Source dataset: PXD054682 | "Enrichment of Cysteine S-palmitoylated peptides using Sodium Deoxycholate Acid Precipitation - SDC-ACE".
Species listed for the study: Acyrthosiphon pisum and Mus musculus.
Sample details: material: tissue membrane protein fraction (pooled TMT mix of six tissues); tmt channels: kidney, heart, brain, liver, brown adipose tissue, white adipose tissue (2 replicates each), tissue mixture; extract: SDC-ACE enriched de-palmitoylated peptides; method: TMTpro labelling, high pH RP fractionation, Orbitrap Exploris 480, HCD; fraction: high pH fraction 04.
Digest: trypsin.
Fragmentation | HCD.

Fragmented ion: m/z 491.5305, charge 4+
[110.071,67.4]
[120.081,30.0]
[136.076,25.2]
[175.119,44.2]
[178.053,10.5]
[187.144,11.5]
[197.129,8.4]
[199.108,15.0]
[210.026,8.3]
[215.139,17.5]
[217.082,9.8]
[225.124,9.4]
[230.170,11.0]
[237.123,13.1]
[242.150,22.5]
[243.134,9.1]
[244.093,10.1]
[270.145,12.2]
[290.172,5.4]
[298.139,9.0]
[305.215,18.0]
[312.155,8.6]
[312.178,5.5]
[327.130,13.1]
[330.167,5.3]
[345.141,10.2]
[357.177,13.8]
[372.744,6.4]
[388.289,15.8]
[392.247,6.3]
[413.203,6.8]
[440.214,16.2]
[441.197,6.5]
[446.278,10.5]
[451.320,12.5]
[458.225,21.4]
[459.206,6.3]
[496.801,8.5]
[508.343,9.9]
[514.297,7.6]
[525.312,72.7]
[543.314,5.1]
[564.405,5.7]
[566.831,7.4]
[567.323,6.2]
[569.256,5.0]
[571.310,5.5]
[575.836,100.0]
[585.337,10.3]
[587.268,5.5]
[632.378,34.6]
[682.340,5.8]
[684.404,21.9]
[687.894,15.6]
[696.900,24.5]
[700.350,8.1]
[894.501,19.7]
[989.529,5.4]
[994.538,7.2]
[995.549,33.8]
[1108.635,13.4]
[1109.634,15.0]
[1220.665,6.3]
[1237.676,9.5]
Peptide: IQDTIEITGTFK[TMTpro]HR
Match probability: 99%
Chemical formula: C81[13C]7H144N22[15N]2O26 | Share of listed intensity explained: 67% | Protein's organism: Mus musculus | Stretches of unproven order: I1-Q2
Labelled peaks: {"y1": 175.119, "y2": 312.178, "y3^2": 372.744, "y4^2": 446.278, "y5^2": 496.801, "y6^2": 525.312, "y7^2": 575.836, "y8^2": 632.378, "y9^2": 696.900, "b2": 242.150, "b3": 357.177, "b4": 458.225, "b5": 571.310, "b6": 700.350, "y7-H2O^2": 566.831, "y7-NH3^2": 567.323, "y9-H2O^2": 687.894, "b2-NH3": 225.124, "b4-H2O": 440.214, "b4-NH3": 441.197, "b6-H2O": 682.340, "a5": 543.314, "int. TI-CO": 187.144, "int. TI-H2O": 197.129, "int. TI": 215.139, "int. DT": 217.082, "int. IE": 243.134, "int. QD": 244.093, "int. DTI-H2O": 312.155, "int. QDT-H2O": 327.130, "int. DTI": 330.167, "int. QDT": 345.141, "int. DTIE": 459.206, "H immonium": 110.071, "F immonium": 120.081, "cleaved tag": 305.215}